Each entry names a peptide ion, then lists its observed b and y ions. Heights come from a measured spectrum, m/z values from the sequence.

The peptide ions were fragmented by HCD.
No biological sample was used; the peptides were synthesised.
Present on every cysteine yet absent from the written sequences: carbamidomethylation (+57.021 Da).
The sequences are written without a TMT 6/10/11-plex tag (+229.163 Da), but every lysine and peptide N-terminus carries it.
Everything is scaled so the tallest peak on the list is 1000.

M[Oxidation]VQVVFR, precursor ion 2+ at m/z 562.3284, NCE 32
m/z=175.12 height=1000 ann=y1
m/z=322.19 height=100 ann=y2
m/z=377.21 height=160 ann=b1
m/z=421.26 height=60 ann=y3
m/z=476.27 height=110 ann=b2
m/z=520.32 height=80 ann=y4
m/z=604.33 height=220 ann=b3
m/z=648.38 height=180 ann=y5
m/z=703.40 height=340 ann=b4
m/z=747.45 height=340 ann=y6
m/z=802.47 height=340 ann=b5
m/z=949.54 height=110 ann=b6

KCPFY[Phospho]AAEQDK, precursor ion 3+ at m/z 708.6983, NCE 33
m/z=294.22 height=260 ann=b1++
m/z=374.23 height=730 ann=b2++
m/z=376.28 height=920 ann=y1
m/z=422.76 height=30 ann=b3++
m/z=491.30 height=350 ann=y2
m/z=496.29 height=520 ann=b4++
m/z=587.43 height=170 ann=b1
m/z=617.81 height=1000 ann=b5++
m/z=619.36 height=490 ann=y3
m/z=653.33 height=690 ann=b6++
m/z=688.85 height=750 ann=b7++
m/z=747.46 height=110 ann=b2
m/z=748.40 height=400 ann=y4
m/z=753.37 height=590 ann=b8++
m/z=769.33 height=40 ann=y10++
m/z=817.40 height=150 ann=b9++
m/z=819.44 height=320 ann=y5
m/z=874.91 height=420 ann=b10++
m/z=890.48 height=300 ann=y6
m/z=991.58 height=30 ann=b4
m/z=1133.51 height=90 ann=y7
m/z=1377.63 height=130 ann=y9

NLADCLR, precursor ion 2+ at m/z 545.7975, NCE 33
m/z=175.12 height=520 ann=y1
m/z=288.20 height=20 ann=y2
m/z=344.21 height=250 ann=b1
m/z=448.23 height=950 ann=y3
m/z=457.30 height=200 ann=b2
m/z=528.33 height=180 ann=b3
m/z=563.26 height=60 ann=y4
m/z=634.30 height=150 ann=y5
m/z=643.36 height=1000 ann=b4
m/z=747.38 height=160 ann=y6
m/z=803.39 height=540 ann=b5
m/z=916.48 height=210 ann=b6

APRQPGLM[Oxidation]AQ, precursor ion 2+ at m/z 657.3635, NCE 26
m/z=147.08 height=240 ann=y1
m/z=218.11 height=200 ann=y2
m/z=301.21 height=1000 ann=b1
m/z=365.15 height=120 ann=y3
m/z=475.29 height=130 ann=b7++
m/z=507.26 height=70 ann=y9++
m/z=548.81 height=450 ann=b8++
m/z=554.36 height=170 ann=b3
m/z=584.33 height=930 ann=b9++
m/z=632.31 height=460 ann=y6
m/z=682.42 height=360 ann=b4
m/z=1013.52 height=870 ann=y9
m/z=1096.61 height=140 ann=b8
m/z=1167.65 height=100 ann=b9

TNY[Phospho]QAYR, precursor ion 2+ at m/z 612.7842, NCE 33
m/z=175.12 height=1000 ann=y1
m/z=331.22 height=90 ann=b1
m/z=338.18 height=250 ann=y2
m/z=445.26 height=80 ann=b2
m/z=816.35 height=200 ann=b4
m/z=887.39 height=470 ann=b5
m/z=894.35 height=110 ann=y6
m/z=1050.45 height=320 ann=b6

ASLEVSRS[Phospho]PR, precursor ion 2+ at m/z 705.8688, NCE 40
m/z=175.12 height=660 ann=y1
m/z=272.17 height=1000 ann=y2
m/z=301.21 height=460 ann=b1
m/z=388.24 height=340 ann=b2
m/z=439.17 height=40 ann=y3
m/z=486.79 height=390 ann=b7++
m/z=501.32 height=250 ann=b3
m/z=630.37 height=810 ann=b4
m/z=729.43 height=350 ann=b5
m/z=816.47 height=170 ann=b6
m/z=972.57 height=80 ann=b7

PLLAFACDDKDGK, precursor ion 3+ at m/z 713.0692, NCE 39
m/z=327.22 height=47 ann=b1
m/z=376.28 height=186 ann=y1
m/z=433.30 height=1000 ann=y2
m/z=440.31 height=604 ann=b2
m/z=453.29 height=721 ann=y4++
m/z=510.81 height=512 ann=y5++
m/z=548.32 height=163 ann=y3
m/z=553.39 height=535 ann=b3
m/z=568.32 height=70 ann=y6++
m/z=624.43 height=419 ann=b4
m/z=648.34 height=93 ann=y7++
m/z=683.86 height=93 ann=y8++
m/z=757.39 height=163 ann=y9++
m/z=771.50 height=186 ann=b5
m/z=792.91 height=209 ann=y10++
m/z=795.44 height=23 ann=b10++
m/z=842.53 height=93 ann=b6
m/z=849.45 height=140 ann=y11++
m/z=852.96 height=186 ann=b11++
m/z=905.58 height=70 ann=y4
m/z=905.99 height=47 ann=y12++
m/z=1002.56 height=23 ann=b7
m/z=1020.61 height=47 ann=y5
m/z=1117.59 height=93 ann=b8
m/z=1135.64 height=23 ann=y6
m/z=1232.62 height=70 ann=b9
m/z=1295.67 height=47 ann=y7
m/z=1366.70 height=47 ann=y8
m/z=1513.77 height=47 ann=y9
m/z=1584.81 height=23 ann=y10

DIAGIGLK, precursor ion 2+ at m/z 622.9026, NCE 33
m/z=345.20 height=1000 ann=b1
m/z=376.28 height=540 ann=y1
m/z=458.28 height=560 ann=b2
m/z=489.36 height=160 ann=y2
m/z=529.32 height=510 ann=b3
m/z=546.38 height=840 ann=y3
m/z=586.34 height=460 ann=b4
m/z=659.47 height=160 ann=y4
m/z=699.42 height=450 ann=b5
m/z=716.49 height=540 ann=y5
m/z=756.45 height=220 ann=b6
m/z=787.52 height=560 ann=y6
m/z=869.53 height=160 ann=b7
m/z=900.61 height=250 ann=y7

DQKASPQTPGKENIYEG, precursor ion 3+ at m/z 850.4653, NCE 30
m/z=205.08 height=30 ann=y2
m/z=345.20 height=290 ann=b1
m/z=368.15 height=60 ann=y3
m/z=415.76 height=140 ann=b3++
m/z=451.28 height=320 ann=b4++
m/z=473.26 height=60 ann=b2
m/z=494.80 height=1000 ann=b5++
m/z=543.32 height=50 ann=b6++
m/z=607.35 height=990 ann=b7++
m/z=618.33 height=210 ann=y9++
m/z=657.87 height=760 ann=b8++
m/z=668.85 height=30 ann=y10++
m/z=734.91 height=40 ann=b10++
m/z=781.41 height=100 ann=y12++
m/z=830.51 height=70 ann=b3
m/z=901.55 height=120 ann=b4
m/z=913.54 height=30 ann=b11++
m/z=978.06 height=30 ann=b12++
m/z=988.58 height=200 ann=b5
m/z=1035.08 height=90 ann=b13++
m/z=1081.57 height=80 ann=y7
m/z=1091.63 height=40 ann=b14++
m/z=1103.10 height=80 ann=y16++
m/z=1138.59 height=70 ann=y8
m/z=1213.69 height=60 ann=b7
m/z=1235.65 height=490 ann=y9
m/z=1237.68 height=30 ann=b16++
m/z=1314.74 height=80 ann=b8
m/z=1336.69 height=120 ann=y10
m/z=1464.75 height=20 ann=y11
m/z=1561.81 height=90 ann=y12